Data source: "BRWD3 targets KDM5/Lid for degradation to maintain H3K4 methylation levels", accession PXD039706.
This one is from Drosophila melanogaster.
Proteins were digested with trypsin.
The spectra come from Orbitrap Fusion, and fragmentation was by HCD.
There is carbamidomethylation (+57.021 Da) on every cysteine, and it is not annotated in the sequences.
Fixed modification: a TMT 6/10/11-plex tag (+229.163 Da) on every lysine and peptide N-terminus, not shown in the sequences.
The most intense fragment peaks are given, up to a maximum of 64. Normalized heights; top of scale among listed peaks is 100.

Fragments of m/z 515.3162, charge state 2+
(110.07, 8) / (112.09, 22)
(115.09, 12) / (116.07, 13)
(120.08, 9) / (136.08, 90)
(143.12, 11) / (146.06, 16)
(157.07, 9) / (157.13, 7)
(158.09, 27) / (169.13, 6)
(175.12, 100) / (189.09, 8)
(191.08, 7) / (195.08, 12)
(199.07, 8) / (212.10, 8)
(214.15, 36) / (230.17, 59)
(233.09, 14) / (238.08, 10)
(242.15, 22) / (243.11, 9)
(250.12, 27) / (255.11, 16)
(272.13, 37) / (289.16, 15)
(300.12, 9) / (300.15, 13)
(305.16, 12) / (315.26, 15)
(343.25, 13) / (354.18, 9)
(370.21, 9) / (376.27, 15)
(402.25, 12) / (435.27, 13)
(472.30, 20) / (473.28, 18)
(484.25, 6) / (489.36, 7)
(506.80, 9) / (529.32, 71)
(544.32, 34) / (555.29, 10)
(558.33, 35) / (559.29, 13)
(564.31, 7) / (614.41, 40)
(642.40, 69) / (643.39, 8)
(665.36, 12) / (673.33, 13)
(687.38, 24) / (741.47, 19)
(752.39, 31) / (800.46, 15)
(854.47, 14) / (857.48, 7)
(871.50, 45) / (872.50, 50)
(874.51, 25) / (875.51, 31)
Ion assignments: y1 175.12; b3 529.32; b4 642.40; cleaved tag 230.17; a4 614.41; y2-NH3 272.13; y5 558.33; y1-NH3 158.09; y6 687.38; Imm-R-NH3 112.09; b2 472.30; b5 741.47; y2 289.16; a1 315.26; internal EGI 300.15; b1 343.25; prec-NH3++ 506.80
Proposed peptide: LEGIVNR
Chance of being right: 99%
Other candidates: none
Modifications: only the fixed ones; Chemical formula: C42[13C]4H81N12[15N]O13; Calculated monoisotopic mass: 1028.6181 Da; Mass error: -0.3 ppm; Source protein: 26S proteasome non-ATPase regulatory subunit 1 (Rpn2, Q9V3P6); Location: 130-136; Taxon: Drosophila melanogaster; Observed mass: 1028.618 Da